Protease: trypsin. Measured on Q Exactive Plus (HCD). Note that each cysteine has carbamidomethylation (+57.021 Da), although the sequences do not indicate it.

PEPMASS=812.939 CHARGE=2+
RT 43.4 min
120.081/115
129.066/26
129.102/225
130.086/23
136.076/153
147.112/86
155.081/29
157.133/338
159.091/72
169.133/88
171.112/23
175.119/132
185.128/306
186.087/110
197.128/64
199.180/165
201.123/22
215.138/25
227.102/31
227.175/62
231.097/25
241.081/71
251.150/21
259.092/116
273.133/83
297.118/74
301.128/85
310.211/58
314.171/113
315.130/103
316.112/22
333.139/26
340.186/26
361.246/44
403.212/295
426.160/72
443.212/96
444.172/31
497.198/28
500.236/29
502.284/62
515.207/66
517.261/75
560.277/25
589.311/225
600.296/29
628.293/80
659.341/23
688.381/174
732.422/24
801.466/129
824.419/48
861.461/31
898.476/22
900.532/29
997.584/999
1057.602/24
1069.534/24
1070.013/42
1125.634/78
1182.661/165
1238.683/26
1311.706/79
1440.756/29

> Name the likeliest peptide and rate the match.
1. AIEEGQPVLVSVPMR (confident, 99%)

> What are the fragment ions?
y9 997.584; a2 157.133; b2 185.128; y3 403.212; y5 589.311; y6 688.381; y11 1182.661; y1 175.119; y7 801.466; EE internal 259.092; b3 314.171; GQ internal 186.087; EGQ internal 315.130; b4 443.212; PV-CO internal 169.133; b6 628.293; y12 1311.706; y10 1125.634; EGQ-H2O internal 297.118; EE-H2O internal 241.081; PV internal 197.128; y4 502.284; PVL internal 310.211; b8 824.419; EEGQ internal 444.172; a6 600.296; y8 900.532; b5 500.236; y13 1440.756; EE-CO internal 231.097; EEG internal 316.112

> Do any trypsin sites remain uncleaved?
No missed sites.

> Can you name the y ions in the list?
y1, y3, y4, y5, y6, y7, y8, y9, y10, y11, y12 and y13.

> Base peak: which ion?
The peak at m/z 997.584 belongs to y9, i.e. the last 9 residues (PVLVSVPMR), charge 1+.